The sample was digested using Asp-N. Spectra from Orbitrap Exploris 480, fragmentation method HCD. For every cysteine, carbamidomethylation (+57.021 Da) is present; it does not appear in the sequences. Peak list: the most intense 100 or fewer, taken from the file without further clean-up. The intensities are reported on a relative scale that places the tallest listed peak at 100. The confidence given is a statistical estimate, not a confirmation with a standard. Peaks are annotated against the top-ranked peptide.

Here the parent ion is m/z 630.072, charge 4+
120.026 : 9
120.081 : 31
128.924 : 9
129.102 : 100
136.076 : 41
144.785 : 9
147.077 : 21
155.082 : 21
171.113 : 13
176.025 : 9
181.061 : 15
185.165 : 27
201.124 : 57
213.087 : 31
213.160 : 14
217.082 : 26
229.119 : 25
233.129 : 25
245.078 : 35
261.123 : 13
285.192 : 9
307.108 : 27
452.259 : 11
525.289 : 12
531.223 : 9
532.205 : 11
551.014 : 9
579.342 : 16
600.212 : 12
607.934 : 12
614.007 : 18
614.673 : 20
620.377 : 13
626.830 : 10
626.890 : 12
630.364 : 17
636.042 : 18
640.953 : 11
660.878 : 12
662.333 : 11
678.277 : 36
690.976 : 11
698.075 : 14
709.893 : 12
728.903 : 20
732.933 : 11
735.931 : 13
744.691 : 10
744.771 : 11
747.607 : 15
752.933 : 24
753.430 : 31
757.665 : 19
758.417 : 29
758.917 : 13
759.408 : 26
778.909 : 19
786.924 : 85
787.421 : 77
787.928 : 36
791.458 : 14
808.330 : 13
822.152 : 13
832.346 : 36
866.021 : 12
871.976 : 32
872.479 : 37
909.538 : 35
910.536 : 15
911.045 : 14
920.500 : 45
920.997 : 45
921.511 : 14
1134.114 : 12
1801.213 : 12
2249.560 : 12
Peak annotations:
| m/z | ion |
|---|---|
| 147.077 | y1 |
| 307.108 | y2 |
| 662.333 | y5 |
| 452.259 | y7++ |
| 709.893 | y11++ |
| 758.417 | y12++ |
| 786.924 | y13++ |
| 871.976 | y15++ |
| 920.500 | y16++ |
| 614.007 | y16+++ |
| 261.123 | b2 |
| 678.277 | b6 |
| 832.346 | b8 |
| 531.223 | b5-H2O |
| 532.205 | b5-NH3 |
| 233.129 | a2 |
| 136.076 | Y immonium |
| 758.917 | y12++ M+1 |
| 787.421 | y13++ M+1 |
| 787.928 | y13++ M+2 |
| 872.479 | y15++ M+1 |
| 920.997 | y16++ M+1 |
Best hit: PYSSNEPGIGPLMRDIKNKICQ
Confidence in the match: 0.99
Also possible: nothing close
PTMs: only the fixed ones; Molecular formula: C108H177N31O34S2; Calculated mass: 2516.2516 Da; Matched intensity: 40%; Backbone bonds with an ion: 11 of 21; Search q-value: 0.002